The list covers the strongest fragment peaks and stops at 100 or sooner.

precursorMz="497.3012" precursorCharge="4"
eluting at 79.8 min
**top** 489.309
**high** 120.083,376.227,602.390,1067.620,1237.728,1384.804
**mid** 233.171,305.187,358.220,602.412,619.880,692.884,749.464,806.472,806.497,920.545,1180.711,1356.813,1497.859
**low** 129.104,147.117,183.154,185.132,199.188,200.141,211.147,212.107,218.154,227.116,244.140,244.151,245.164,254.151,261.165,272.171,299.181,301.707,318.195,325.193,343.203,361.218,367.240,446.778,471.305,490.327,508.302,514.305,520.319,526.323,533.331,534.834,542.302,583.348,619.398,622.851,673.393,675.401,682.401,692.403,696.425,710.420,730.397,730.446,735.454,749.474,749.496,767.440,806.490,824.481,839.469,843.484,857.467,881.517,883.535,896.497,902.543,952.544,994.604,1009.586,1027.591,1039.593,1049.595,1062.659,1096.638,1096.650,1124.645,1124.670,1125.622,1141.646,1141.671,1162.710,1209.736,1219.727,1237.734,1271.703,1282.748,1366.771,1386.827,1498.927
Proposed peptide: SRPGKPSPLFLGFILASAK - high
Explained intensity: 65%
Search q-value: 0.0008
From protein: CTP synthase (CHLRE_09g406050v5, A0A2K3DF88)
Protein positions: 537-555
Organism: Chlamydomonas reinhardtii
Measured neutral mass: 1985.176 Da
Peak identities: 489.309 y5, 1384.804 b13, 1237.728 b12, 376.227 y4, 1067.620 b10, 602.390 y6, 120.083 imm(F), 749.464 y7, 305.187 y3, 1497.859 b14, 806.472 y8, 692.884 b13++, 1180.711 b11, 920.545 b9, 227.116 b2-NH3, 1219.727 b12-H2O, 526.323 b5, 471.305 y5-H2O, 1366.771 b13-H2O, 218.154 y2, 1049.595 b10-H2O, 211.147 int. PL, 244.140 b2, 692.403 b7-H2O, 147.117 y1, 673.393 y13-H2O++, 343.203 int. LASA, 261.165 int. LF, 129.104 y1-H2O, 508.302 b5-H2O, 1162.710 y11-NH3, 902.543 y9-NH3, 185.132 int. LA, 542.302 int. PSPLF, 200.141 y2-H2O, 682.401 y13++

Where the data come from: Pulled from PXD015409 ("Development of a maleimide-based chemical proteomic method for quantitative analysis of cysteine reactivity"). Sample species: Chlamydomonas reinhardtii. Sample details: strain: CC-2895 6145c mt-; genotype: wild type; material: cells; medium: Tris-acetate-phosphate (TAP); time: mid-log phase; treatment: N-propargylmaleimide labelling. Cleavage enzyme: trypsin. The instrument was TripleTOF 5600.